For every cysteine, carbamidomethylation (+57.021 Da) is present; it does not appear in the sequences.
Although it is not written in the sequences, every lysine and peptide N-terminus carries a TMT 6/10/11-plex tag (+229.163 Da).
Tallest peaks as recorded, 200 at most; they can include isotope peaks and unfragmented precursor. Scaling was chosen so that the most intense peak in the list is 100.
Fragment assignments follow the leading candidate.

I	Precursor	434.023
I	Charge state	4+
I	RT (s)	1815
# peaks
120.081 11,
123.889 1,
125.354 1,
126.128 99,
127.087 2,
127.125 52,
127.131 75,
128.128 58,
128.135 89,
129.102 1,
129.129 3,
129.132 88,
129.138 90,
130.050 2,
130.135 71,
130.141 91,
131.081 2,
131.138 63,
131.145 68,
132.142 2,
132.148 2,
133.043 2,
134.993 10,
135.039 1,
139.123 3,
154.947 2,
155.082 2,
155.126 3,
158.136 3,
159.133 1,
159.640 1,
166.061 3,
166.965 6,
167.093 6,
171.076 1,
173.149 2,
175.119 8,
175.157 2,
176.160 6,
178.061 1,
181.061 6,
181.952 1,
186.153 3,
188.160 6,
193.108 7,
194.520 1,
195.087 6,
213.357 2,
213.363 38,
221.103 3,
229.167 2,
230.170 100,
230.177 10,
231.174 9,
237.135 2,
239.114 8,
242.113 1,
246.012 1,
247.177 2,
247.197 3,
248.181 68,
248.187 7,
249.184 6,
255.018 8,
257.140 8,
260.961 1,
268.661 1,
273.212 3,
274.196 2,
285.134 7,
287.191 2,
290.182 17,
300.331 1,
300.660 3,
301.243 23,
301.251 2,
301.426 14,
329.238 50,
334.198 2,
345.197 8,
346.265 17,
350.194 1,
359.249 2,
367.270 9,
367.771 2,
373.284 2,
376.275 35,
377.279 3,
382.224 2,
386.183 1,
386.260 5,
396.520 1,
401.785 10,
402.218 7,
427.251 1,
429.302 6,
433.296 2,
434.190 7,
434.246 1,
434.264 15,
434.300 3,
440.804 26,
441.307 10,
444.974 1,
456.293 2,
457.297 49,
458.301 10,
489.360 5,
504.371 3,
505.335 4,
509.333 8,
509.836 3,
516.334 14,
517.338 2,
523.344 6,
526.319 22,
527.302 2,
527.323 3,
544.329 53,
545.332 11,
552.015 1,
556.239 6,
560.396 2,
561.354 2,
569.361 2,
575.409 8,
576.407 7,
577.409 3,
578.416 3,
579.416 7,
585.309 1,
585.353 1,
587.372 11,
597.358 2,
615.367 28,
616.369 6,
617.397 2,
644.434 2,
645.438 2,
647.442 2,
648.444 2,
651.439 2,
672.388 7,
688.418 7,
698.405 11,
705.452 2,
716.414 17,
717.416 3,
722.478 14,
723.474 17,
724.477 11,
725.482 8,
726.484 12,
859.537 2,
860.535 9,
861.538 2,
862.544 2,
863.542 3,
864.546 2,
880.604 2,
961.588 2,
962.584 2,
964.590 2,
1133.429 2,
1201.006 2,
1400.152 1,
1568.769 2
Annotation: imm(F) 120.081; reporter ion 126.128; reporter ion 127.125; reporter ion 127.131; reporter ion 128.128; reporter ion 128.135; reporter ion 129.129; reporter ion 129.132; reporter ion 129.138; reporter ion 130.135; reporter ion 130.141; reporter ion 131.138; reporter ion 131.145; reporter ion isotope 132.142; reporter ion isotope 132.148; intact tag 230.170; intact tag isotope 231.174; a(1) 301.243; b(1) 329.238; y(1)-NH3 359.249; y(2)++ 367.270; y(2)++ isotope 367.771; y(1) 376.275; y(1) isotope 377.279; int(THF) 386.183; a(2) 429.302; y(3)++ 440.804; y(3)++ isotope 441.307; b(2) 457.297; b(2) isotope 458.301; y(4)++ 509.333; y(4)++ isotope 509.836; a(3) 516.334; a(3) isotope 517.338; b(3)-H2O 526.319; b(3)-NH3 527.302; b(3)-H2O isotope 527.323; b(3) 544.329; b(3) isotope 545.332; a(4) 587.372; b(4)-H2O 597.358; b(4) 615.367; b(4) isotope 616.369; a(5) 688.418; b(5)-H2O 698.405; b(5) 716.414; b(5) isotope 717.416; y(3) 880.604
Top hit: VQSATHFKK
Assignment confidence: very high
Elemental formula: C71[13C]12H136N17[15N]3O19
Calculated mass: 1732.0604 Da
Cleavages seen: 8 of 8
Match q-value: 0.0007
Residues whose order the peaks leave open: none

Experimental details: Taxonomy: Mus musculus. Sample details: run type: fraction series; material: hippocampus; time: 12 months of age; extract: RIPA-insoluble fraction (8 M urea, 2% SDS); tmt mix: wild type and N40K transgenic; fraction: 28. The protein sample was treated with trypsin for digestion. Instrument: Q Exactive HF, HCD.